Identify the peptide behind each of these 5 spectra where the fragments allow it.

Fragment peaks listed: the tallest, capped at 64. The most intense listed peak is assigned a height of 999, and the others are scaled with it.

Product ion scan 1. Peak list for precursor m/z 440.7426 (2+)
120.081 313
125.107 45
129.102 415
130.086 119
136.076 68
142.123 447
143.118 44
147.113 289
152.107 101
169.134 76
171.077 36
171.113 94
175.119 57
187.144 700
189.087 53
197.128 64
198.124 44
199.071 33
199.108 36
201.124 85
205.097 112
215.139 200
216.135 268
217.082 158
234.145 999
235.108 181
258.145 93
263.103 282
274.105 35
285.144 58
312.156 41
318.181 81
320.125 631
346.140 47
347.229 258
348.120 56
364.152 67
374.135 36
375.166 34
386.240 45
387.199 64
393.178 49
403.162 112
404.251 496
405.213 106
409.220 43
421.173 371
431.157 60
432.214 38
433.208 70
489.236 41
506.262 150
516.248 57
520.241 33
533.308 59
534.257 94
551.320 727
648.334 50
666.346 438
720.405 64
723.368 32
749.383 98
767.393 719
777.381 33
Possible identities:
1. LTDFGLSK | likely
2. ITDFGLSK | long shot
Labelled peaks under the best match: 147.11 y1, 234.15 y2, 347.23 y3, 404.25 y4, 551.32 y5, 666.35 y6, 767.39 y7, 215.14 b2, 534.26 b5, 129.10 y1-H2O, 130.09 y1-NH3, 216.14 y2-H2O, 386.24 y4-H2O, 533.31 y5-H2O, 648.33 y6-H2O, 749.38 y7-H2O, 197.13 b2-H2O, 312.16 b3-H2O, 516.25 b5-H2O, 187.14 a2, 506.26 a5, 143.12 internal-GL-CO, 171.11 internal-GL, 189.09 internal-TD-CO, 199.07 internal-TD-H2O, 201.12 internal-LS, 205.10 internal-FG, 217.08 internal-TD, 235.11 internal-DF-CO, 258.15 internal-GLS, 263.10 internal-DF, 318.18 internal-FGL, 320.13 internal-DFG, 346.14 internal-TDF-H2O, 364.15 internal-TDF, 405.21 internal-FGLS, 421.17 internal-TDFG, 433.21 internal-DFGL, 120.08 immonium F

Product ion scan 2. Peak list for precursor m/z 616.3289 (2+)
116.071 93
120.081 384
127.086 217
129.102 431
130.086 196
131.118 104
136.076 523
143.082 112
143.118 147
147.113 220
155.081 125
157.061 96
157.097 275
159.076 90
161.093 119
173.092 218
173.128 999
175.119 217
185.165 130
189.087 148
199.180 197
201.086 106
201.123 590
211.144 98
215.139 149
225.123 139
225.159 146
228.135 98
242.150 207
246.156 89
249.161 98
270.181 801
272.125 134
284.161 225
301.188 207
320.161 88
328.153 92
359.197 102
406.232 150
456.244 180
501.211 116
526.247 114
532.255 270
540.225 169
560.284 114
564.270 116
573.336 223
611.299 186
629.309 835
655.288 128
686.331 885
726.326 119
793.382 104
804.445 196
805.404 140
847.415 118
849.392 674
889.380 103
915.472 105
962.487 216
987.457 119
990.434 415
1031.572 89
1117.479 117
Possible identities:
1. GVLLYGPPGC(cam)AK | near certain
Precursor error: +0.1 ppm
Labelled peaks: 147.11 y1, 532.26 y5, 629.31 y6, 686.33 y7, 849.39 y8, 157.10 b2, 270.18 b3, 130.09 y1-NH3, 201.12 y2-NH3, 129.10 a2, 127.09 internal-GP-CO, 155.08 internal-GP, 136.08 immonium Y

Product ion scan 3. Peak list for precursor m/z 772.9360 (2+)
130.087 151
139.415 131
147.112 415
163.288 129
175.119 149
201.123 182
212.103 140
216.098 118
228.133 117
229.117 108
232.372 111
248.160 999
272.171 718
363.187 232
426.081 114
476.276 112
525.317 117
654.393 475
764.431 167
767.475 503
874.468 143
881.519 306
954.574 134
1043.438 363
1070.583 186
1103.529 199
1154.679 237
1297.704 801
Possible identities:
1. RLTSPVINTSLDTK | near certain
Precursor error: +0.3 ppm
Labelled peaks: 147.11 y1, 248.16 y2, 363.19 y3, 476.28 y4, 654.39 b6, 767.48 b7, 881.52 b8, 1297.70 b12, 130.09 y1-NH3, 201.12 internal-SL, 216.10 internal-NT, 228.13 internal-IN, 229.12 internal-LD

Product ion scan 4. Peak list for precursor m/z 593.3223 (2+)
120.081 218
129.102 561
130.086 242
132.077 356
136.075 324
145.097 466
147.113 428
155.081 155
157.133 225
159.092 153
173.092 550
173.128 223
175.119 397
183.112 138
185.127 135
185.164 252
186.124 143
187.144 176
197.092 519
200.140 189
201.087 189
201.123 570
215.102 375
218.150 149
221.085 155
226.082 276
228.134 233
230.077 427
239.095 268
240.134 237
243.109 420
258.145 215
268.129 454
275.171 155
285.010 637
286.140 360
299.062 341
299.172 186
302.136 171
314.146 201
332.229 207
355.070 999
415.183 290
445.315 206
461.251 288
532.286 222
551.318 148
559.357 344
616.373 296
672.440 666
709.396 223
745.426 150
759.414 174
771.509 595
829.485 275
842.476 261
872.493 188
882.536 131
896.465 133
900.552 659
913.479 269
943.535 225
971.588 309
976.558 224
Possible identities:
1. NQALNIAWQK | near certain
Precursor error: -0.1 ppm
Labelled peaks: 147.11 y1, 275.17 y2, 461.25 y3, 532.29 y4, 759.41 y6, 872.49 y7, 943.54 y8, 243.11 b2, 314.15 b3, 129.10 y1-H2O, 130.09 y1-NH3, 258.15 y2-NH3, 226.08 b2-NH3, 159.09 immonium W

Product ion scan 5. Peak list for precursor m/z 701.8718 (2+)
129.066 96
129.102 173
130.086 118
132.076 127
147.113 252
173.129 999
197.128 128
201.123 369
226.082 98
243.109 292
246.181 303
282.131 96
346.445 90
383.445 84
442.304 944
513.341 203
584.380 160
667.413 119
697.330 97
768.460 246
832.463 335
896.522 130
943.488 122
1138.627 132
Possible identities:
1. TVNQQTM(ox)AAPVVK | near certain
Precursor error: +0.3 ppm
Labelled peaks: 147.11 y1, 246.18 y2, 442.30 y4, 513.34 y5, 584.38 y6, 832.46 y8, 201.12 b2, 129.10 y1-H2O, 130.09 y1-NH3, 667.41 y7-CH4SO, 768.46 y8-CH4SO, 896.52 y9-CH4SO, 943.49 y9-NH3, 1138.63 y11-CH4SO, 173.13 a2, 197.13 internal-PV, 243.11 internal-NQ

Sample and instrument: Organism: Homo sapiens. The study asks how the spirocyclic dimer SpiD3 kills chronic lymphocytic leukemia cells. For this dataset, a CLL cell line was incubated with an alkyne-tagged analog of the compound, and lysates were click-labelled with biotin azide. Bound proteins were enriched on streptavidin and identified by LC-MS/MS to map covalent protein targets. Sample conditions: strain: OSU-CLL; material: cells; treatment: alkyne-tagged analog 19; time: 2 h; extract: click-chemistry biotin azide streptavidin pull-down, tryptic digest. Enzyme: trypsin. MS instrument: Orbitrap Fusion Lumos | fragmentation: HCD.